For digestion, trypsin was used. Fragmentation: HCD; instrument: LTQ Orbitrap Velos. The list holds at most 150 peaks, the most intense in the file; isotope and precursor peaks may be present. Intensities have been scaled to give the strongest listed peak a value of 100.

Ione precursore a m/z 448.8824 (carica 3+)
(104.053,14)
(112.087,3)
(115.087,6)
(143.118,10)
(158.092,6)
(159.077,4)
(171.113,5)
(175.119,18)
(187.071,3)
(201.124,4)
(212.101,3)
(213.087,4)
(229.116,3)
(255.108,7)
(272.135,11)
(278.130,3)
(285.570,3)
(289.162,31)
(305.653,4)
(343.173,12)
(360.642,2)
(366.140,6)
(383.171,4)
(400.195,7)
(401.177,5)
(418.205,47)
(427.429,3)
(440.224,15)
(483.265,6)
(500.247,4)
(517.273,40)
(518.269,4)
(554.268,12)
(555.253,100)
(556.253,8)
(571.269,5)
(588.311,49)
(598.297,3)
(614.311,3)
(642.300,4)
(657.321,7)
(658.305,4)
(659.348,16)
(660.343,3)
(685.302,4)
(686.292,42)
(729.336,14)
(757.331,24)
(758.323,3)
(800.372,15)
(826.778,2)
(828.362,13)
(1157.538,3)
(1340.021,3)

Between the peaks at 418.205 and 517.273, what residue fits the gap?
For a gap of 99.068, the match is valine (V), with residue mass 99.068.

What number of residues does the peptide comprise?
Residues: 12.

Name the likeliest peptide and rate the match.
DARPN(deam)MAAVENR
Confidence in the match: very strong, 98%

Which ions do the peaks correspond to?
{"175.119": "y1", "289.162": "y2", "418.205": "y3", "517.273": "y4", "588.311": "y5", "659.348": "y6", "187.071": "b2", "343.173": "b3", "440.224": "b4", "555.253": "b5", "278.130": "b5 2+", "686.292": "b6", "757.331": "b7", "828.362": "b8", "158.092": "y1-NH3", "272.135": "y2-NH3", "400.195": "y3-H2O", "401.177": "y3-NH3", "500.247": "y4-NH3", "571.269": "y10-NH3 2+", "212.101": "b4-NH3 2+", "159.077": "a2", "729.336": "a7", "800.372": "a8", "143.118": "internal AV-CO", "171.113": "internal AV", "201.124": "internal VE-CO", "213.087": "internal PN(deam)", "229.116": "internal VE", "104.053": "M immonium", "112.087": "R-NH3 immonium", "556.253": "b5 13C"}

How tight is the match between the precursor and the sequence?
Taking 448.8823 as the calculated m/z, the error equals +0.1 ppm.

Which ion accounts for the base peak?
At m/z 555.253: b5, corresponding to the first 5 residues (DARPN), charge 1+.

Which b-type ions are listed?
b2, b3, b4, b5, b6, b7 and b8.

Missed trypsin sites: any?
Count: 0.